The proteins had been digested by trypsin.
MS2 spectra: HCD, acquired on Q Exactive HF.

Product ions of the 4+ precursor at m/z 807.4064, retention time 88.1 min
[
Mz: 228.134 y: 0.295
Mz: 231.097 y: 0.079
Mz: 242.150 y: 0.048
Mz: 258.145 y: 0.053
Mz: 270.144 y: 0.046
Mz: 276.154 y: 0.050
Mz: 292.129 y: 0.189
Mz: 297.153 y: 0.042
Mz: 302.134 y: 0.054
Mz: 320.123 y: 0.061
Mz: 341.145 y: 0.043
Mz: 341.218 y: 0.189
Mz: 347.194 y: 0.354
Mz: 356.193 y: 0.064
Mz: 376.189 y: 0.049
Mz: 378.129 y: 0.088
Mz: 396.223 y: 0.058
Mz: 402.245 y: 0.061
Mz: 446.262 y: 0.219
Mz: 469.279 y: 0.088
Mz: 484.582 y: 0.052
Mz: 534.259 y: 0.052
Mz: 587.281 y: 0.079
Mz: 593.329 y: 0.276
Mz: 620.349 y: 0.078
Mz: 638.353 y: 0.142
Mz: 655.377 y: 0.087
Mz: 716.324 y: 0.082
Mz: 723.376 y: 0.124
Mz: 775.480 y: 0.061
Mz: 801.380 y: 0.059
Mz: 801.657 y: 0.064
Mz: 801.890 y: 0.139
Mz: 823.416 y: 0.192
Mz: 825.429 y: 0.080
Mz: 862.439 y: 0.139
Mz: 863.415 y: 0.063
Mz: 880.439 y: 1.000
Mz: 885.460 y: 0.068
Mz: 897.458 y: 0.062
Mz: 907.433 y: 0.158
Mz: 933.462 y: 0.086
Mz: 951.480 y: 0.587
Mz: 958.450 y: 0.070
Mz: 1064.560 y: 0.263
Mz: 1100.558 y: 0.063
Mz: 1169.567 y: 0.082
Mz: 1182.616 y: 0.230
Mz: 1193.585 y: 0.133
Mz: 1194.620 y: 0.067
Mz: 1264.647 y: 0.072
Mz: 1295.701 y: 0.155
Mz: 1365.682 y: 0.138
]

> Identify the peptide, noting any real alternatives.
#1 LNLQSVTEQSSLDDFLATAELAGTEFVAEK 0.99

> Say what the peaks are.
276.154 y2 +EK, 347.194 y3 +A, 446.262 y4 +V, 593.329 y5 +F, 823.416 y7 +TE, 880.439 y8 +G, 951.480 y9 +A, 1064.560 y10 +L, 1193.585 y11 +E, 1264.647 y12 +A, 1365.682 y13 +T, 228.134 b2 +LN, 341.218 b3 +L, 469.279 b4 +Q, 655.377 b6 +SV, 885.460 b8 +TE, 1100.558 b10 +QS, 258.145 y2-H2O, 862.439 y8-H2O, 863.415 y8-NH3, 933.462 y9-H2O, 897.458 y17-H2O 2+, 638.353 b6-NH3, 1169.567 b11-H2O, 231.097 TE internal, 242.150 LQ internal, 302.134 TAE internal, 356.193 NLQ internal, 376.189 DFL internal, 378.129 DDF internal

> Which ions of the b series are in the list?
b2, b3, b4, b6, b8 and b10.

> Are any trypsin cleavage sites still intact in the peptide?
None were missed.

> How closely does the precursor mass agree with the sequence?
+1.1 ppm, based on a calculated m/z of 807.4055.